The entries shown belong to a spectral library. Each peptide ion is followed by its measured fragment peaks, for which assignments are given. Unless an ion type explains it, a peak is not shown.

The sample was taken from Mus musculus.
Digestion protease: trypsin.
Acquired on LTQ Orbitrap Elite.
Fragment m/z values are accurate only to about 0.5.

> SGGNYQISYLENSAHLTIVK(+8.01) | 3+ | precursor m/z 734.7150
299.08	8	b4-17
316.08	5	b4
462.20	7	b5-17
479.36	6	b5
495.88	6	y9^2
606.60	16	b11^2
698.55	15	y12^2 or b13-18^2
702.40	14	b7-18
789.50	11	y7
798.37	90	y14^2
811.33	7	b15^2
862.67	100	y15^2
876.70	10	y8
944.43	51	y16^2
990.66	10	y9
1001.02	16	y17^2
Confidence: 0.99

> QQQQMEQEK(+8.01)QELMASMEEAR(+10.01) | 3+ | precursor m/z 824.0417
496.37	21	b4-17 or y4-18
514.34	17	y4
644.34	23	b5
645.40	37	y5
732.40	61	y6
803.53	100	y7
870.07	40	b14^2
934.51	60	y8
935.63	39	y8 iso1
979.83	63	y16^2
1107.84	36	y18^2
1304.83	15	y11
Confidence: 0.99

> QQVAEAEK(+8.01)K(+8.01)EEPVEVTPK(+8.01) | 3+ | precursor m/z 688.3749
239.12	9	b2-18
240.09	14	b2-17
252.21	18	y2
339.16	27	b3-17
389.29	30	y7^2
452.49	15	y4
539.22	30	b5-17
570.36	38	b10-18^2 or y15^3
603.39	41	y16^3
634.99	100	b11-18^2
654.52	79	y11^2
754.64	69	y13^2
777.52	66	y7
797.41	44	b14-18^2
819.05	43	y14^2
854.71	86	y15^2
903.95	75	y16^2
1035.67	20	y9
1140.62	11	b10-17
1171.80	14	y10
Confidence: 0.99

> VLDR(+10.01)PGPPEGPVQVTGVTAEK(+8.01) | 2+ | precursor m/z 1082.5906
456.31	20	y4
494.31	15	b4
612.39	12	y6
648.36	7	b6
677.11	7	b13^2
713.35	15	y7
812.56	13	y8
842.47	12	b8
855.12	12	b17^2
905.50	13	b18^2
918.92	100	y18^2
940.66	12	y9
971.56	38	b9
972.53	9	b9 iso1
1005.64	23	b20^2
1028.50	15	b10
1193.75	27	y12
1194.78	13	y12 iso1
1224.79	14	b12
1225.73	12	b12 iso1
1352.73	26	b13
1353.84	12	b13 iso1
1419.90	5	y14
1423.80	13	a14
1451.96	25	b14
1452.94	12	b14 iso1
1516.95	10	y15
1517.87	9	y15 iso1
1552.90	11	b15
1708.90	23	b17
1710.06	14	b17 iso1
1809.97	6	b18
Confidence: 0.99

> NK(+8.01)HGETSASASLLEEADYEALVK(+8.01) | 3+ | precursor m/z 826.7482
417.42	22	b8^2
539.93	16	b11^2
596.46	100	b12^2
644.41	34	y11^2
653.01	58	b13^2
717.53	100	b14^2
730.49	42	y6
781.83	92	b15^2
916.62	35	y8
920.38	22	b9
956.64	57	b18^2
1021.37	42	b19^2
1045.61	43	y9
1056.79	50	b20^2
1113.41	71	b21^2
1162.98	95	b22^2
1174.62	37	y10
1175.67	29	y10 iso1
1287.66	38	y11
Confidence: 0.99